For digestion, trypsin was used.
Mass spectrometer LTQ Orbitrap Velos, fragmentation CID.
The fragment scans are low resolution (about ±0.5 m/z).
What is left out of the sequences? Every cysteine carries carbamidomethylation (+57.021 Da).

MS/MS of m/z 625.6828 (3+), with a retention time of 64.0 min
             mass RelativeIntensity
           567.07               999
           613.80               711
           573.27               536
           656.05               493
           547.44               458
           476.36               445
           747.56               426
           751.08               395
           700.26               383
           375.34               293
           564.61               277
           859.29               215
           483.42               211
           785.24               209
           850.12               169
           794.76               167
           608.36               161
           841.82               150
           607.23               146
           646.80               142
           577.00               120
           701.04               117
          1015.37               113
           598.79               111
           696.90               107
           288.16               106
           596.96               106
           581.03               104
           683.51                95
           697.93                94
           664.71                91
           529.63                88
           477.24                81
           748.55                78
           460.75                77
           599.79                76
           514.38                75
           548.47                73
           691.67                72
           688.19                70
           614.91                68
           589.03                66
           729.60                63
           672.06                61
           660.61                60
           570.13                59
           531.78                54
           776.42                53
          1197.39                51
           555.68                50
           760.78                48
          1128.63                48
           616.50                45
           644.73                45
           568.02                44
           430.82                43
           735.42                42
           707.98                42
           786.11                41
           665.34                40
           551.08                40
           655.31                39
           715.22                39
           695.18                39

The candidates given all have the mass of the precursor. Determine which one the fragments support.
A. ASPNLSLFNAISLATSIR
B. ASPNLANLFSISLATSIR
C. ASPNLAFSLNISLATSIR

A, peptide ASPNLSLFNAISLATSIR. b and y ion matches: 15 for A, 12 for B and 13 for C.

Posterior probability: 99%
Identified fragments:
288.16	y2
375.34	y3
430.82	y8++
476.36	y4
477.24	y4 isotope
483.42	b5
514.38	y10-H2O++
547.44	y5
548.47	y5 isotope
596.96	y11++
608.36	b12++
656.05	b13-H2O++
660.61	y6
683.51	b7
691.67	b14-H2O++
696.90	y13++
700.26	b14++
729.60	y7-H2O
747.56	y7
748.55	y7 isotope
751.08	b15++
794.76	b16++
850.12	y16-H2O++
859.29	y16++
1128.63	b11